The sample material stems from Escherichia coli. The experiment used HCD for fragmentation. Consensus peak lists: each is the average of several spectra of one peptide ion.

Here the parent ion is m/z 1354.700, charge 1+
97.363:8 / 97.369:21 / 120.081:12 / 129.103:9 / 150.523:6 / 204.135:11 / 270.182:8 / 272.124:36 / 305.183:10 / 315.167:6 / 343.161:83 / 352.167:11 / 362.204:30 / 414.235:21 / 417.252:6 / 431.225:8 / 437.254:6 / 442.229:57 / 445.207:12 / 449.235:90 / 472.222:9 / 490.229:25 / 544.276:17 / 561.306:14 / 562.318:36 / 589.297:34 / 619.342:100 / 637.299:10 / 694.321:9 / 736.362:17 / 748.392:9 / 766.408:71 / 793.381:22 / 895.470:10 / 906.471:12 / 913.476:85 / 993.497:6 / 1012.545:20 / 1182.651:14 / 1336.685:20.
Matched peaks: imm F = 120.081, y1-H2O = 129.103, y2 = 204.135, int(VAV) = 270.182, b3 = 272.124, y3 = 305.183, a4 = 315.167, b4 = 343.161, int(FFG) = 352.167, y4 = 362.204, a5 = 414.235, int(VAVF) = 417.252, b5 = 442.229, y5 = 449.235, a6 = 561.306, y6 = 562.318, b6 = 589.297, y7 = 619.342, b7 = 736.362, y8-H2O = 748.392, y8 = 766.408, b8 = 793.381, y9-H2O = 895.470, b9 = 906.471, y9 = 913.476, b10 = 993.497, y10 = 1012.545, y12 = 1182.651, precursor-H2O = 1336.685
Sequence: GDVAVFFGLSGTGK 99%
Mods: none
Share of listed intensity explained: 87%
From protein: Phosphoenolpyruvate carboxykinase (ATP) (pckA, P22259)